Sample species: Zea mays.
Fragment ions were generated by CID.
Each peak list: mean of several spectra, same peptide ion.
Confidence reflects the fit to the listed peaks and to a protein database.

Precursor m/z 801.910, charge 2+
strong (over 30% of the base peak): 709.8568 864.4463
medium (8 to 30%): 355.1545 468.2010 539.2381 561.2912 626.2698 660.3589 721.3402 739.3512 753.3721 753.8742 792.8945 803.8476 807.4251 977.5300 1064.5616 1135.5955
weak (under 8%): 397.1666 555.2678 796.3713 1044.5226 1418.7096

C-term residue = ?
Arginine, R.

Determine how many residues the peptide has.
A total of 16 residues.

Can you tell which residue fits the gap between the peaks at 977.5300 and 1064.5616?
The interval measures 87.0316 and matches serine (S), residue mass 87.0320.

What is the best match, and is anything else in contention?
PSPDAASLGFVGEVTR
Match probability: 99%

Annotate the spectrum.
709.86 [y14++] | 864.45 [y8] | 1064.56 [y10] | 539.24 [b6] | 561.29 [y5] | 753.87 [y15++ 13C] | 660.36 [y6] | 977.53 [y9] | 739.35 [b8] | 753.37 [y15++] | 807.43 [y7] | 1135.60 [y11] | 792.89 [p-H2O++] | 626.27 [b7] | 721.34 [b8-H2O] | 468.20 [b5] | 355.15 [int(PDAA)] | 555.27 [int(PDAASL)] | 397.17 [b4] | 796.37 [b9] | 1418.71 [y14]

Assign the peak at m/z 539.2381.
m/z 539.2381 represents b6, namely the first 6 residues (PSPDAA), charge 1+.